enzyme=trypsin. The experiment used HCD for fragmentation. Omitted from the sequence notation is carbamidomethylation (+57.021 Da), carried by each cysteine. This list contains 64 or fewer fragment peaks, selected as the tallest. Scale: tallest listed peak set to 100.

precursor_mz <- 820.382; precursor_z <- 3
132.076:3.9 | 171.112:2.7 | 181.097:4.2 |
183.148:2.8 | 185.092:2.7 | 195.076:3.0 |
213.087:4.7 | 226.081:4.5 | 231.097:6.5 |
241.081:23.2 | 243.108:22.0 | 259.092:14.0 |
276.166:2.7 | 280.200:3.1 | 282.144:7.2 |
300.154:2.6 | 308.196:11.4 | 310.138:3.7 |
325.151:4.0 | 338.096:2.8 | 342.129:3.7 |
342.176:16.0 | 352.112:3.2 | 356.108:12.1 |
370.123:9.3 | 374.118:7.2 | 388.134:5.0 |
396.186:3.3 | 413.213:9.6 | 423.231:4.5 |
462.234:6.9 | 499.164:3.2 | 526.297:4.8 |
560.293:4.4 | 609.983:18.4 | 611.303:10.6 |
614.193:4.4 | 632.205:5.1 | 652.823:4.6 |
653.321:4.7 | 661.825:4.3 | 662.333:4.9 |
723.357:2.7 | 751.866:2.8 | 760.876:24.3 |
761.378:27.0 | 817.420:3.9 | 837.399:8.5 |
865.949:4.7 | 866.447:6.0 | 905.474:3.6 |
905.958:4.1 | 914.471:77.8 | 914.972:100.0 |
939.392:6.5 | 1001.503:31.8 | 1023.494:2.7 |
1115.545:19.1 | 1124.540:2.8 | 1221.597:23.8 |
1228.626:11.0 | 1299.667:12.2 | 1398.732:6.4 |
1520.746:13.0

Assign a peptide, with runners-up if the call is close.
EEEEDPPLPTTPTSVNYHFTR [0.99]

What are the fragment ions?
y16(2+) 13C = 914.97 | y16(2+) = 914.47 | y13(2+) 13C = 761.38 | y13(2+) = 760.88 | y10 = 1221.60 | b2-H2O = 241.08 | b2 = 259.09 | y13 = 1520.75 | int EED-H2O = 356.11 | int PPL = 308.20 | y10(2+) = 611.30 | b3-H2O = 370.12 | y6 = 837.40 | int EED = 374.12 | int PTT-H2O = 282.14 | b8 = 939.39 | a2 = 231.10 | y15(2+) 13C = 866.45 | b5 = 632.21 | b3 = 388.13 | int DP = 213.09 | y15(2+) = 865.95 | y11-H2O(2+) 13C = 653.32 | y11-H2O(2+) = 652.82 | y3 = 423.23 | y4 = 560.29 | b5-H2O = 614.19 | y11(2+) = 661.83 | y16-NH3(2+) = 905.96 | y14(2+) = 817.42 | int EDP = 342.13 | int DPP = 310.14 | y16-H2O(2+) = 905.47 | b4-H2O = 499.16 | y13-H2O(2+) = 751.87 | y9 = 1124.54 | y5 = 723.36 | y8 = 1023.49 | int DP-CO = 185.09 | y2 = 276.17 | int PTT = 300.15

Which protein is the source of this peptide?
S-adenosylmethionine-dependent nucleotide dehydratase RSAD2 (RSAD2, Q8WXG1), residues 61 to 81.